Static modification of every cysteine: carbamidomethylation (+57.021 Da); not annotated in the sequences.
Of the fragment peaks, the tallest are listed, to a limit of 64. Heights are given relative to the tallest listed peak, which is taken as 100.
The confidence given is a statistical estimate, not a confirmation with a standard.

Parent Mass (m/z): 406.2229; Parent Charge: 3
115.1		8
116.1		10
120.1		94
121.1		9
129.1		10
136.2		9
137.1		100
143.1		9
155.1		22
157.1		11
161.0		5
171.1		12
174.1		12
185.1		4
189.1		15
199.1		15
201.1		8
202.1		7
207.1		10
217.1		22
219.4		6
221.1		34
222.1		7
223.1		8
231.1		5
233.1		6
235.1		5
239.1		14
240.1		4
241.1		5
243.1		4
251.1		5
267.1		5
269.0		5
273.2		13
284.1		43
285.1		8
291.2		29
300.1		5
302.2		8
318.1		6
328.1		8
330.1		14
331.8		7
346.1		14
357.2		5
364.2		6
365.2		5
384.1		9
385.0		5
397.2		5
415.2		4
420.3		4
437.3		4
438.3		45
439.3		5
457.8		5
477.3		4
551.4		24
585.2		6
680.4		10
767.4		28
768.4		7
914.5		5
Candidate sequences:
* NSTFSEIFK(+8.01)K(+8.01) - 99%
Molecular formula: C43[13C]12H85N9[15N]4O17; Theoretical neutral mass: 1215.6470 Da; Error: -0.1 ppm; Intensity explained: 49%; From protein: Transketolase (TKT, P29401); Measured neutral mass: 1215.647 Da; Residues whose order the peaks leave open: N1-T3
What each peak is:
imm. F: 120.1
y1-H2O: 137.1
y1: 155.1
a2: 174.1
b2-NH3: 185.1
y2-H2O: 273.2
y2: 291.2
y6^2: 384.1
y3-H2O: 420.3
y3: 438.3
y3 isotope: 439.3
y7^2: 457.8
y4: 551.4
y5: 680.4
y6: 767.4
y6 isotope: 768.4
y7: 914.5

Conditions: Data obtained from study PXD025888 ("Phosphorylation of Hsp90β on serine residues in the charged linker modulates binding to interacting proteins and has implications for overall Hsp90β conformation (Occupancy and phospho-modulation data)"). Species sampled: Homo sapiens. The measurements were made on Orbitrap Fusion. Expect fragment mass errors of up to 0.5 m/z.